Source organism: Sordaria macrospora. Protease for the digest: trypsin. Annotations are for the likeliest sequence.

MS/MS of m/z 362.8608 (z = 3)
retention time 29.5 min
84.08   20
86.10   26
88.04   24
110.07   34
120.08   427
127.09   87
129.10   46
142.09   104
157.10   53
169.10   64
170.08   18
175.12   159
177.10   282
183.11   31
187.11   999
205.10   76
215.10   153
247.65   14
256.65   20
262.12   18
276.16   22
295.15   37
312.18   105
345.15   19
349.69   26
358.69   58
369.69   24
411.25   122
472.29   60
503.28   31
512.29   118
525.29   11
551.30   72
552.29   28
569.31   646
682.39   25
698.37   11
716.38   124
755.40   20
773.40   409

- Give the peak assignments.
  175.12: y1 +R, 312.18: y2 +H, 411.25: y3 +V, 512.29: y4 +T, 256.65: y4^2, 569.31: y5 +G, 716.38: y6 +F, 358.69: y6^2, 773.40: y7 +G, 215.10: b2 +DV, 295.15: y2-NH3, 247.65: y4-H2O^2, 551.30: y5-H2O, 552.29: y5-NH3, 276.16: y5-H2O^2, 698.37: y6-H2O, 349.69: y6-H2O^2, 755.40: y7-H2O, 88.04: a1, 187.11: a2, 129.10: VG-CO internal, 157.10: VG internal, 177.10: GF-CO internal, 205.10: GF internal, 262.12: GFG internal, 110.07: H immonium, 120.08: F immonium

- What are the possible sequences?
  DVVGFGTVHR, 99%

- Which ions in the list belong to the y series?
  y1, y2, y3, y4, y5, y6 and y7.

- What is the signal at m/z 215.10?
  The peak at m/z 215.10 is the ion b2, which here means the first 2 residues (DV), charge 1+.

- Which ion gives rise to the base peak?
  mz=187.11; ion=a2; description=the first 2 residues (DV), charge 1+, minus CO